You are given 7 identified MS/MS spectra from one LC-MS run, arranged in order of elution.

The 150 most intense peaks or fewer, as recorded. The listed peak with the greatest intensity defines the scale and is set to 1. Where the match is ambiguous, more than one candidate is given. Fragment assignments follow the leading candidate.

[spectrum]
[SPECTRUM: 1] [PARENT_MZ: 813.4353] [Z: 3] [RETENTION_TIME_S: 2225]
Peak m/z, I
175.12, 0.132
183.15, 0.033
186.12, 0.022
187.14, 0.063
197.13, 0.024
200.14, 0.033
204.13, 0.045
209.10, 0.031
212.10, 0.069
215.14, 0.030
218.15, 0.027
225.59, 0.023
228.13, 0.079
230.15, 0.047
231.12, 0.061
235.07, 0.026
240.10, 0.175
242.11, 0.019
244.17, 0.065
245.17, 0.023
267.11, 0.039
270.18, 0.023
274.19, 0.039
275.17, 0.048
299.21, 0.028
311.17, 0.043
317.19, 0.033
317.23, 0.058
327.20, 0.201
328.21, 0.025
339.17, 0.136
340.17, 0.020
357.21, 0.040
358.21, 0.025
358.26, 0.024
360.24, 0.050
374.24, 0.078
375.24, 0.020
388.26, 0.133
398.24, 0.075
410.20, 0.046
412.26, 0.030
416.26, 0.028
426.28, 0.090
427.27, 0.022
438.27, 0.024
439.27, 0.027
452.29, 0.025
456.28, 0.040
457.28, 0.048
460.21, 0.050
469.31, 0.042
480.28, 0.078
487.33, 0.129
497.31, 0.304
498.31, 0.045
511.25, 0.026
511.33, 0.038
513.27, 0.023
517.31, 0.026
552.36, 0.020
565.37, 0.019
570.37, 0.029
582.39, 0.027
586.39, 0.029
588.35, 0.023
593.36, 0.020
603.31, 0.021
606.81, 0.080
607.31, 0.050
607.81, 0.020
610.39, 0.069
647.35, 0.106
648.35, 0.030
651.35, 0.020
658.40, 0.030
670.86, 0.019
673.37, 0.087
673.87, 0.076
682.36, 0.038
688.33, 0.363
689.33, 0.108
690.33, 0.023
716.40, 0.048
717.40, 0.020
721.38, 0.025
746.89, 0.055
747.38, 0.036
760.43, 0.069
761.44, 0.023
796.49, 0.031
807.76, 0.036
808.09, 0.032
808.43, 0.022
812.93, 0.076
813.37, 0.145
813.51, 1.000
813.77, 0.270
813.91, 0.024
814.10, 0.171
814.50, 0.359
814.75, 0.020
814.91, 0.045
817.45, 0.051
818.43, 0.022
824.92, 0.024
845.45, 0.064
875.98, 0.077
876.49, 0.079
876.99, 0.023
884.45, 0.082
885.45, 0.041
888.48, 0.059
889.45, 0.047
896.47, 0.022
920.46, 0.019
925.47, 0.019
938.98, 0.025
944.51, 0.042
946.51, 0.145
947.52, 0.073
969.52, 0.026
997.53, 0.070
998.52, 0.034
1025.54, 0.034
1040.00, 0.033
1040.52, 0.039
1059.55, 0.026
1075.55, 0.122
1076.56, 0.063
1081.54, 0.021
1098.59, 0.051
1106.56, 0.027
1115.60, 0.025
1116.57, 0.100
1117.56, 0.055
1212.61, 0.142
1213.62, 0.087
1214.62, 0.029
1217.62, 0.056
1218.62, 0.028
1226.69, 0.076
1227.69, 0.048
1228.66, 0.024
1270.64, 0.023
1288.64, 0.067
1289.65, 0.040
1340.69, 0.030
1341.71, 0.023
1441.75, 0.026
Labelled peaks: y2-H2O at 200.14 | y2 at 218.15 | y3 at 275.17 | b7-H2O 2+ at 327.20 | y4-NH3 at 357.21 | y4 at 374.24 | y4 isotope at 375.24 | y10 2+ at 513.27 | y6 at 603.31 | y7 at 716.40 | parent-NH3 3+ at 807.76 | parent-NH3 3+ isotope at 808.09 | parent-NH3 3+ 2nd isotope at 808.43 | y8 at 817.45 | y17 2+ at 884.45 | y9 at 888.48 | y10 at 1025.54
Putative peptide: KVSATIAVKDVDDAHATLNDVGAK
Match probability: 90%

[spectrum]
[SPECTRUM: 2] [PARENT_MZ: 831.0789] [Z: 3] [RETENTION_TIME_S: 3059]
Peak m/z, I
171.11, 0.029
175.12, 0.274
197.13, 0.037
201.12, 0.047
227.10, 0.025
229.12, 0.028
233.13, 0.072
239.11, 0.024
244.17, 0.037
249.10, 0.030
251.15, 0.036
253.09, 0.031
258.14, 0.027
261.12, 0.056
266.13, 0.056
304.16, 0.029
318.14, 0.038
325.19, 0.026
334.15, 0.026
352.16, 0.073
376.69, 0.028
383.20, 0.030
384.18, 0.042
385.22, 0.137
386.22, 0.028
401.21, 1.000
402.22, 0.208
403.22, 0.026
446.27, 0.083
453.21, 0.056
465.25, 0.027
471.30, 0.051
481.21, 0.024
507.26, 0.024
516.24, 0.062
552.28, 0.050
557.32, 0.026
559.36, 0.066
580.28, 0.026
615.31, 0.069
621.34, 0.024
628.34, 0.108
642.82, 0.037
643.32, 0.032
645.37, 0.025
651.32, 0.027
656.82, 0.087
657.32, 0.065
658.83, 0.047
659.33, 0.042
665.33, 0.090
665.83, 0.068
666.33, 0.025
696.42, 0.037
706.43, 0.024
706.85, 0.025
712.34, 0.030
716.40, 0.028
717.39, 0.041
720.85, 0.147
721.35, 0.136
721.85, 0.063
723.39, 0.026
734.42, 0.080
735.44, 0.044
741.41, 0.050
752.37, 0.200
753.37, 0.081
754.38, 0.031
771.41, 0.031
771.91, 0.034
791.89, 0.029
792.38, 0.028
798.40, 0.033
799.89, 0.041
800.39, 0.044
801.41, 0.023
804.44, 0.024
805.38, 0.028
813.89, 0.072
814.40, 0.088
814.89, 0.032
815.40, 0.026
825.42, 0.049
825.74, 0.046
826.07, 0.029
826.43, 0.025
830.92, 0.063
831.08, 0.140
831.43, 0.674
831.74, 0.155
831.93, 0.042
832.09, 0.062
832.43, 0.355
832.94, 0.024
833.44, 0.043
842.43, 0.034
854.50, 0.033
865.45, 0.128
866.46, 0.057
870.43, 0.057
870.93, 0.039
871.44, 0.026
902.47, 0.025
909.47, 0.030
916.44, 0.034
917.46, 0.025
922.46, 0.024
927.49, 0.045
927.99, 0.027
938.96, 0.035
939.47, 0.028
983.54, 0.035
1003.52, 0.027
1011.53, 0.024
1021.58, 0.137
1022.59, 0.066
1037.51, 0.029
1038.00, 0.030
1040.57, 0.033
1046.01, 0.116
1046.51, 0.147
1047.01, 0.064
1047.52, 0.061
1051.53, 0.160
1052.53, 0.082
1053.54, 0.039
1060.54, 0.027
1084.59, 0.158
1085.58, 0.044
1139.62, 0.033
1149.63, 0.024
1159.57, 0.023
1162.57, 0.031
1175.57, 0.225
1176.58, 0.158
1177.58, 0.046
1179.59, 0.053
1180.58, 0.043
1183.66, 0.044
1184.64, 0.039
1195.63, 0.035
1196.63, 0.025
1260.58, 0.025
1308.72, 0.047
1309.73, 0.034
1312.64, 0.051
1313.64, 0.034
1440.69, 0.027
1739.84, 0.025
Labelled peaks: y1 at 175.12 | ID-CO internal at 201.12 | PE internal at 227.10 | ID internal at 229.12 | IH internal at 251.15 | DH internal at 253.09 | HQ internal at 266.13 | y2 at 304.16 | HVD internal at 352.16 | y6 2+ at 376.69 | y3-H2O at 383.20 | y3-NH3 at 384.18 | b3 at 385.22 | b3 isotope at 386.22 | y3 at 401.21 | y3 isotope at 402.22 | y3 2nd isotope at 403.22 | IHVD internal at 465.25 | y4 at 516.24 | y5 at 615.31 | b5 at 645.37 | b12 2+ at 656.82 | b12 2+ isotope at 657.32 | y10 2+ at 658.83 | y10 2+ isotope at 659.33 | b13-NH3 2+ at 712.34 | b6 at 716.40 | b13 2+ at 720.85 | b13 2+ isotope at 721.35 | b13 2+ 2nd isotope at 721.85 | y6 at 752.37 | y6 isotope at 753.37 | y6 2nd isotope at 754.38 | b14-NH3 2+ at 805.38 | b14 2+ at 813.89 | parent 3+ at 831.08 | y7 at 865.45 | y7 isotope at 866.46 | b15 2+ at 870.43 | b15 2+ isotope at 870.93 | b15 2+ 2nd isotope at 871.44 | b8 at 902.47 | b16 2+ at 938.96 | b9 at 1003.52 | b18-NH3 2+ at 1037.51 | b18 2+ at 1046.01 | b18 2+ isotope at 1046.51 | b18 2+ 2nd isotope at 1047.01 | y8 at 1051.53 | y8 isotope at 1052.53 | y8 2nd isotope at 1053.54 | b10 at 1060.54 | y9-NH3 at 1162.57 | b11 at 1175.57 | b11 isotope at 1176.58 | b11 2nd isotope at 1177.58 | y9 at 1179.59 | y9 isotope at 1180.58 | b12 at 1312.64 | b12 isotope at 1313.64 | b13 at 1440.69 | b15 at 1739.84
Putative peptide: RIDLFADATGDHQWIHVDPER
Match probability: 99%

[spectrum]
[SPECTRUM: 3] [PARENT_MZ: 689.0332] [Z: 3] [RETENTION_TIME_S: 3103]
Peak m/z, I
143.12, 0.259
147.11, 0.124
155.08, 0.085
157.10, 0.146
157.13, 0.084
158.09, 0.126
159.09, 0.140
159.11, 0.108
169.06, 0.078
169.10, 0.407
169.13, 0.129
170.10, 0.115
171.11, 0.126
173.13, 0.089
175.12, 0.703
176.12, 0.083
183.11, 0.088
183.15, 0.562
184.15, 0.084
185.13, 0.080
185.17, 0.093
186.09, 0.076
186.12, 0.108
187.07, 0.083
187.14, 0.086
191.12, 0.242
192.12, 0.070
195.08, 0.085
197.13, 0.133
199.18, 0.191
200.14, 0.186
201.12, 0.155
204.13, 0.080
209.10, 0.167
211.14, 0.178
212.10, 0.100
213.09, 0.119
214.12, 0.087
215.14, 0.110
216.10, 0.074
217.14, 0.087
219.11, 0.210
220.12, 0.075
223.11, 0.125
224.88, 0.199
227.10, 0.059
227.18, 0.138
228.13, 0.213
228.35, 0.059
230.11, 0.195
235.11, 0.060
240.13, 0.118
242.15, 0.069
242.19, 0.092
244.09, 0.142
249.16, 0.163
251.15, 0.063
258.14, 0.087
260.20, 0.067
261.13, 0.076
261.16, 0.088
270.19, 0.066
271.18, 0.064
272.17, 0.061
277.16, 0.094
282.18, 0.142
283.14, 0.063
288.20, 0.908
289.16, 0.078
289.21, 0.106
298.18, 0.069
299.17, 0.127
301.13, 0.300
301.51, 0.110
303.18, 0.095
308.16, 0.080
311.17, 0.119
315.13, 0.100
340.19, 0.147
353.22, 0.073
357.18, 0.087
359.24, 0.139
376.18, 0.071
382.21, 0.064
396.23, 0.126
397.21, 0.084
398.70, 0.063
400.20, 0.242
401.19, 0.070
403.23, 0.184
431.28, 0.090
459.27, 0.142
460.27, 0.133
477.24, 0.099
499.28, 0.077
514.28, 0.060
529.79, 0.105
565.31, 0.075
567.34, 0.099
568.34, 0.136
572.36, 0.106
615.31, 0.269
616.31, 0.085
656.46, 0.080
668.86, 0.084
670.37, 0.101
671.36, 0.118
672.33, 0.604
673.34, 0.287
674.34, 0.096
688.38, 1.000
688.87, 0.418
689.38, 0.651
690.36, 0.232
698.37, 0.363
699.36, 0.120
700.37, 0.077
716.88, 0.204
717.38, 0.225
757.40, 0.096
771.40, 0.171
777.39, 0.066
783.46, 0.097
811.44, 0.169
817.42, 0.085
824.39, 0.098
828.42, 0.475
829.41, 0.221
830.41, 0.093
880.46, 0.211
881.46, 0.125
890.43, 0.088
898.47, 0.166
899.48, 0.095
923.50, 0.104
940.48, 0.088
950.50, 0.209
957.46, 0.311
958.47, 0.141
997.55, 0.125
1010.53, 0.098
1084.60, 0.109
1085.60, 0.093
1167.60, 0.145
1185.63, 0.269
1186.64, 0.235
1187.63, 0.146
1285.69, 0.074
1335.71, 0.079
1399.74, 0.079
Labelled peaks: y1-NH3 at 158.09 | y1 at 175.12 | y1 isotope at 176.12 | GGA internal at 186.09 | GVG internal at 214.12 | LGG internal at 228.13 | GAI internal at 242.15 | y2-NH3 at 271.18 | y2 at 288.20 | y2 isotope at 289.21 | ISP internal at 298.18 | LGGA internal at 299.17 | b2 at 301.13 | y5 2+ at 308.16 | GVGP internal at 311.17 | PIE internal at 340.19 | b3 at 400.20 | y3 at 403.23 | y5 at 615.31 | y5 isotope at 616.31 | a7 at 670.37 | y6 at 672.33 | y6 isotope at 673.34 | y6 2nd isotope at 674.34 | b7 at 698.37 | b15-H2O 2+ at 716.88 | b15-H2O 2+ isotope at 717.38 | y7 at 771.40 | y8 at 828.42 | b9-H2O at 880.46 | b9-H2O isotope at 881.46 | b9 at 898.47 | b9 isotope at 899.48 | y9 at 957.46 | y9 isotope at 958.47 | y11 at 1167.60
Putative peptide: YHVLGGAISPIEGVGPDDLR
Match probability: 99%

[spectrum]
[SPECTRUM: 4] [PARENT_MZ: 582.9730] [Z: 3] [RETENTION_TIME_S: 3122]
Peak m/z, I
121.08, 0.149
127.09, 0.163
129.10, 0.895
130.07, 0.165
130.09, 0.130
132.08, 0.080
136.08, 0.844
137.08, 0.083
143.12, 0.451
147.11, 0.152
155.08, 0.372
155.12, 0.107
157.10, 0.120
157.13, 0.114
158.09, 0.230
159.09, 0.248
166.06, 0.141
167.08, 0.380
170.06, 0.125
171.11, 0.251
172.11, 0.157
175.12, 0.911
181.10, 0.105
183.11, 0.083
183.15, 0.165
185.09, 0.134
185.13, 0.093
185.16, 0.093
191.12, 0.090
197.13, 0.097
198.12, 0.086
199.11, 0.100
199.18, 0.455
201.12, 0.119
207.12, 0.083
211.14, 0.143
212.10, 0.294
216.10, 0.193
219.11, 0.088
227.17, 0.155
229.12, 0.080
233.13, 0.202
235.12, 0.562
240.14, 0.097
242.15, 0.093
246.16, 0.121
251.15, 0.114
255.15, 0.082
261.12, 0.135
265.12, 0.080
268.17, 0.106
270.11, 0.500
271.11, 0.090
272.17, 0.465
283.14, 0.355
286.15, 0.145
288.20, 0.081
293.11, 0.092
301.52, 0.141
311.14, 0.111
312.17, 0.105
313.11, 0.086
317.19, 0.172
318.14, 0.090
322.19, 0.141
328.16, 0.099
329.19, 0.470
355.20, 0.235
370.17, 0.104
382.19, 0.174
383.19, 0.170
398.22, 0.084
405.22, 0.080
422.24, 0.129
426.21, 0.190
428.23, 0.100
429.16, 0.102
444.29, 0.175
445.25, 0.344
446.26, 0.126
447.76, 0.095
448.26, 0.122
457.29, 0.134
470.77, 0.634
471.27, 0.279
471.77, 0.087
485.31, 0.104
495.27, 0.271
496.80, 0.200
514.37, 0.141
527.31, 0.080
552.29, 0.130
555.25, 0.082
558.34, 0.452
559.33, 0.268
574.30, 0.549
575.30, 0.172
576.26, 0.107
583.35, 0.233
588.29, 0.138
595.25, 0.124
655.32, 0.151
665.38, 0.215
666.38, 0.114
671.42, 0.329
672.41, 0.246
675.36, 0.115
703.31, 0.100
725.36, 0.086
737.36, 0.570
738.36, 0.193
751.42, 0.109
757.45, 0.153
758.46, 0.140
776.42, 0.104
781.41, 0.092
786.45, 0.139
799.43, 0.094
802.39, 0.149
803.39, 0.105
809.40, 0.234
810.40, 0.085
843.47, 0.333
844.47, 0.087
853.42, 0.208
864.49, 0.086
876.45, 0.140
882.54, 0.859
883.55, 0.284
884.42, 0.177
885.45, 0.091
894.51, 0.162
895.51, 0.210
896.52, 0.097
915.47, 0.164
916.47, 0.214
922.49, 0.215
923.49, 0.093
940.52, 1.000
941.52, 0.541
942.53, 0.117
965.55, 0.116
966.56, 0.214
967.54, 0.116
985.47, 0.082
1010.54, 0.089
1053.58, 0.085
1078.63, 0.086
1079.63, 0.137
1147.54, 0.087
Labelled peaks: immonium Y at 136.08 | immonium Y isotope at 137.08 | a2 at 143.12 | y1-NH3 at 158.09 | b2 at 171.11 | y1 at 175.12 | y2 at 246.16 | b3 at 268.17 | y3 at 317.19 | PHF internal at 382.19 | HFL internal at 398.22 | b4 at 405.22 | y4-NH3 at 428.23 | y4 at 445.25 | y4 isotope at 446.26 | PHFL internal at 495.27 | b5 at 552.29 | y5 at 574.30 | y5 isotope at 575.30 | b6 at 665.38 | b6 isotope at 666.38 | y6 at 737.36 | y6 isotope at 738.36 | y7 at 884.42 | y8 at 985.47 | b9 at 1010.54
Putative peptide: AVPHFLPTFYEQAAR
Match probability: 99%
Likely also present: EMLDGFHLVDEHFR [z=3] - y2 at 322.19 | y4 at 588.29 | y5 at 703.31 | y6 at 802.39 | y7 at 915.47

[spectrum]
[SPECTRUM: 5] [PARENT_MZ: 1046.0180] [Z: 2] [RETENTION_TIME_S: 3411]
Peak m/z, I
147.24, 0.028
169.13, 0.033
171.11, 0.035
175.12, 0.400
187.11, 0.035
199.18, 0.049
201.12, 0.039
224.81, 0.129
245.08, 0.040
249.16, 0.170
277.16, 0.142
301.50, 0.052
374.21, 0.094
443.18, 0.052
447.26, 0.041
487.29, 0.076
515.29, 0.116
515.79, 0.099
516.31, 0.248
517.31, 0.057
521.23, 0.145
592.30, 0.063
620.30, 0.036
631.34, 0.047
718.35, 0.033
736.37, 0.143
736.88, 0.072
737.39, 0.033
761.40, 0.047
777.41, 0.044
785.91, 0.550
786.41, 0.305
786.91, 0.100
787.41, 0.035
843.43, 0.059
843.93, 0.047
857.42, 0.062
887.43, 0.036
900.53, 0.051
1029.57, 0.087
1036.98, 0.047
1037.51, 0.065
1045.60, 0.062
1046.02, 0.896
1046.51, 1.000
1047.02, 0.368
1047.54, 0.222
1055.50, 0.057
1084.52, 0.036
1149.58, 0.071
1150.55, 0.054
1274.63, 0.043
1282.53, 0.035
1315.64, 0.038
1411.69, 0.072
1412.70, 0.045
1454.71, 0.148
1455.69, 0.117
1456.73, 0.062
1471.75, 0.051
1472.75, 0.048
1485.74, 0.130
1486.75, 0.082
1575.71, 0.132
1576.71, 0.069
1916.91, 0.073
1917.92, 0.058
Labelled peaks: y1 at 175.12 | ED internal at 245.08 | a2 at 249.16 | b2 at 277.16 | PTED internal at 443.18 | y8 2+ at 515.29 | y8 2+ isotope at 515.79 | y4 at 516.31 | y4 isotope at 517.31 | b4 at 521.23 | a5 at 592.30 | b5 at 620.30 | y5 at 631.34 | y12 2+ at 736.37 | y13-NH3 2+ at 777.41 | y13 2+ at 785.91 | y13 2+ isotope at 786.41 | y13 2+ 2nd isotope at 786.91 | y13 2+ 3rd isotope at 787.41 | y14 2+ at 843.43 | y14 2+ isotope at 843.93 | y7 at 900.53 | y8 at 1029.57 | parent-NH3 2+ at 1037.51 | parent 2+ at 1046.02 | parent 2+ isotope at 1046.51 | parent 2+ 2nd isotope at 1047.02 | y12-NH3 at 1454.71 | y12 at 1471.75 | y12 isotope at 1472.75 | b13 at 1575.71 | b13 isotope at 1576.71 | b16 at 1916.91 | b16 isotope at 1917.92
Putative peptide: YLEDVPTEDEIRDVLER
Match probability: 99%

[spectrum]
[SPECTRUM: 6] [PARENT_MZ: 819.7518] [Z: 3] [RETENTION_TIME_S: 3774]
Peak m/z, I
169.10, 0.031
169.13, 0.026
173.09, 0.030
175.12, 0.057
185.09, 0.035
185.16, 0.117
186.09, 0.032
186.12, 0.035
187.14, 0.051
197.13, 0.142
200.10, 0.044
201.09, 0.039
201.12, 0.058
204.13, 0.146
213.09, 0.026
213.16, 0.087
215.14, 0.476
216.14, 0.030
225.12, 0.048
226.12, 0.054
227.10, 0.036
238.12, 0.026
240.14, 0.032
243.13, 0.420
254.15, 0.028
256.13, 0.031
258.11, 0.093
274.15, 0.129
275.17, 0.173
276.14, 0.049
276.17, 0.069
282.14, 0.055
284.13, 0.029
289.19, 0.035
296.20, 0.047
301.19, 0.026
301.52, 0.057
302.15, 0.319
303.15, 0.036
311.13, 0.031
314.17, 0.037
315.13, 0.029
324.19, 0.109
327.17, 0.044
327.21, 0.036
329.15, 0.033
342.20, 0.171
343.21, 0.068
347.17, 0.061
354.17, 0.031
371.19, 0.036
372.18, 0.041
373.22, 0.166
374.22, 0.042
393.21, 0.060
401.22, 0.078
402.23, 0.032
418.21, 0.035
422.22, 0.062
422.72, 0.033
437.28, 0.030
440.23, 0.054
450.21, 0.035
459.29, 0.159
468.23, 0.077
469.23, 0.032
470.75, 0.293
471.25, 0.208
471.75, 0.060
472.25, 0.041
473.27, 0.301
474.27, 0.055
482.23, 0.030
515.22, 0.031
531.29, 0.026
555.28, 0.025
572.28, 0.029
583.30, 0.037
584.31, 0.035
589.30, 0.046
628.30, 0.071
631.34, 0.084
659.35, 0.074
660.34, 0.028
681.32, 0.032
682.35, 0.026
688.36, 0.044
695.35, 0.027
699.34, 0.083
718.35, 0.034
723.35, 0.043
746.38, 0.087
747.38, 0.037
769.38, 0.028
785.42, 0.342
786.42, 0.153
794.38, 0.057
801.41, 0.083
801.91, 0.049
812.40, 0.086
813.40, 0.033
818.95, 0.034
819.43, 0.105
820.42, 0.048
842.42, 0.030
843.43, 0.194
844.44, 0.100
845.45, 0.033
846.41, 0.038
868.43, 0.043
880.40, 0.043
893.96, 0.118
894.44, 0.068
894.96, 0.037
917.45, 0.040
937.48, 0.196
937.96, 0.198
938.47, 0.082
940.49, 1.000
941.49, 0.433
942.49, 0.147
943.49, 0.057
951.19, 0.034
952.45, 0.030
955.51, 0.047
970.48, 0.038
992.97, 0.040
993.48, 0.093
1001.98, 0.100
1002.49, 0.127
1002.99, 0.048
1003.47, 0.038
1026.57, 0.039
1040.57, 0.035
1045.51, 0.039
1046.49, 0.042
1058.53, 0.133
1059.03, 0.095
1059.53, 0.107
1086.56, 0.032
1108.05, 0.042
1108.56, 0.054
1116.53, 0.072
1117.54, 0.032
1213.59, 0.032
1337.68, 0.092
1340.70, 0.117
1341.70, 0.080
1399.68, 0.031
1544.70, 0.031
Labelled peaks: y2-H2O at 186.12 | y2 at 204.13 | a2 at 215.14 | a2 isotope at 216.14 | b2-H2O at 225.12 | b2 at 243.13 | y3 at 275.17 | b3-H2O at 324.19 | b3 at 342.20 | b3 isotope at 343.21 | DALA internal at 371.19 | b4-H2O at 437.28 | y5 at 459.29 | y7 at 631.34 | y16 2+ at 801.41 | y16 2+ isotope at 801.91 | y18 2+ at 893.96 | y19 2+ at 937.48 | y20-H2O 2+ at 992.97 | y20-NH3 2+ at 993.48 | y20 2+ at 1001.98 | y20 2+ isotope at 1002.49 | y20 2+ 2nd isotope at 1002.99 | y21 2+ at 1058.53 | y21 2+ isotope at 1059.03 | y21 2+ 2nd isotope at 1059.53 | y22 2+ at 1108.05 | y22 2+ isotope at 1108.56
Putative peptide: EIVLESGQSAEEVERAVGDALAGK
Match probability: 90%

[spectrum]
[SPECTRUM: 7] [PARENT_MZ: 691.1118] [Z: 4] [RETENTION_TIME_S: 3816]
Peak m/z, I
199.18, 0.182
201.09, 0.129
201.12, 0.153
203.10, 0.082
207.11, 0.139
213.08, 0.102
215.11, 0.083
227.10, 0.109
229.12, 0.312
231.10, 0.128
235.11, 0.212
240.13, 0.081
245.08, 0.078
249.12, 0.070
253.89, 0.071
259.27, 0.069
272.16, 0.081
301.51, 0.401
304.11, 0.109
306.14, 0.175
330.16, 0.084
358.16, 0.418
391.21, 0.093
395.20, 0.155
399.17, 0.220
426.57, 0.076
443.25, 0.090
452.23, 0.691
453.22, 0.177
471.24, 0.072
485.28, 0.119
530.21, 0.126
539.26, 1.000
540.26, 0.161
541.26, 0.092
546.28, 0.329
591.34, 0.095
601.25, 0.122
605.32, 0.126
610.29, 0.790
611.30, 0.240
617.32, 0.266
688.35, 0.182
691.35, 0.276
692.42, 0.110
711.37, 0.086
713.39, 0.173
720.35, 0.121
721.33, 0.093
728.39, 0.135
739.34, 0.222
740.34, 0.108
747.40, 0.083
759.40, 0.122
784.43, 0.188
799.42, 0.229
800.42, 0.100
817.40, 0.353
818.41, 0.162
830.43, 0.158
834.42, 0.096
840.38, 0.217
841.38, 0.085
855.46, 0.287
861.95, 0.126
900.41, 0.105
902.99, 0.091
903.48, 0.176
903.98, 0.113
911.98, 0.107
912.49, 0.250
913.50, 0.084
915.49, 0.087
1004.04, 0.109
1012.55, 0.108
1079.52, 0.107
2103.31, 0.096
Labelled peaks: EA internal at 201.09 | a2 at 201.12 | TE-CO internal at 203.10 | TE-H2O internal at 213.08 | y2-NH3 at 215.11 | b2 at 229.12 | TE internal at 231.10 | DE internal at 245.08 | GLT internal at 272.16 | a3 at 330.16 | b3 at 358.16 | b7-H2O 2+ at 391.21 | y3 at 395.20 | a4 at 443.25 | y4 at 452.23 | b4 at 471.24 | y5 at 539.26 | y5 isotope at 540.26 | y5 2nd isotope at 541.26 | y6 at 610.29 | y6 isotope at 611.30 | y18 3+ at 617.32 | y7-H2O at 721.33 | b6 at 728.39 | y7 at 739.34 | y7 isotope at 740.34 | b7 at 799.42 | b7 isotope at 800.42 | y16-NH3 2+ at 817.40 | y8 at 840.38 | y8 isotope at 841.38 | b17-H2O 2+ at 902.99 | b17-NH3 2+ at 903.48 | b17-NH3 2+ isotope at 903.98 | b17 2+ at 911.98
Putative peptide: LDEIKEALQAFGVHGLTVTEASGYGR
Match probability: 99%

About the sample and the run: This sample is of Streptomyces peucetius subsp. caesius origin. Cleavage enzyme: trypsin. Fragmentation was carried out by HCD, with Q Exactive HF as the instrument.